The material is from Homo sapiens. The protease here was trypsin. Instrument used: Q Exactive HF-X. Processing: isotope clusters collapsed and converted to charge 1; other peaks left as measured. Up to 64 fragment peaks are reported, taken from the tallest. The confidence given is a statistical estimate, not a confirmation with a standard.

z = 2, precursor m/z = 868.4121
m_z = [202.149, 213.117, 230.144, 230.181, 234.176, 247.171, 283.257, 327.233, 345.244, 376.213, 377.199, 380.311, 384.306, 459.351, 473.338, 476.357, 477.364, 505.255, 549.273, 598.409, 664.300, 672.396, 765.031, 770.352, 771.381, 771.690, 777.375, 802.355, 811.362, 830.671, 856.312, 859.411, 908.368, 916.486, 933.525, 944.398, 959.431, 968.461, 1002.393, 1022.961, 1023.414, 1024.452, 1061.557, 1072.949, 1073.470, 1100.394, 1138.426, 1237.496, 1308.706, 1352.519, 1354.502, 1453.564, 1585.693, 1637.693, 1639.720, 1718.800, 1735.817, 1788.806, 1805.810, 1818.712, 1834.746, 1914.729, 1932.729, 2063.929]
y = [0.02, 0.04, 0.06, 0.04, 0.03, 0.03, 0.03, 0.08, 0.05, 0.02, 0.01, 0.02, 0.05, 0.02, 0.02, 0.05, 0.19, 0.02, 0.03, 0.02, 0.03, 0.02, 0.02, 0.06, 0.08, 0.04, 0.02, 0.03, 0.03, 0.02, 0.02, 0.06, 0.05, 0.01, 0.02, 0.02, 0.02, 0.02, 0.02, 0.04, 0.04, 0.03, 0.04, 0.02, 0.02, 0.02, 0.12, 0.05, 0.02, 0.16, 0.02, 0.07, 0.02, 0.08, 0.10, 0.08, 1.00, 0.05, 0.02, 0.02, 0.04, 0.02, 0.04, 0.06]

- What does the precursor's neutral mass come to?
  With 1.00728 as the proton mass, (m/z − 1.00728) × 2 = 1734.810 Da.

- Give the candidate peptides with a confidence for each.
  R(+6)AAEDDEDDDVDTK(+4)K(+4) (prob. 0.99)

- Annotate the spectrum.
  p+	1735.82
b12+	1352.52
b10+	1138.43
b13+	1453.56
p-H2O++	859.41
b8+	908.37
y3+	384.31
b11+	1237.50
b9+	1023.41
b6+	664.30
y2+	283.26
b5+	549.27
y5+	598.41
b14+	1585.69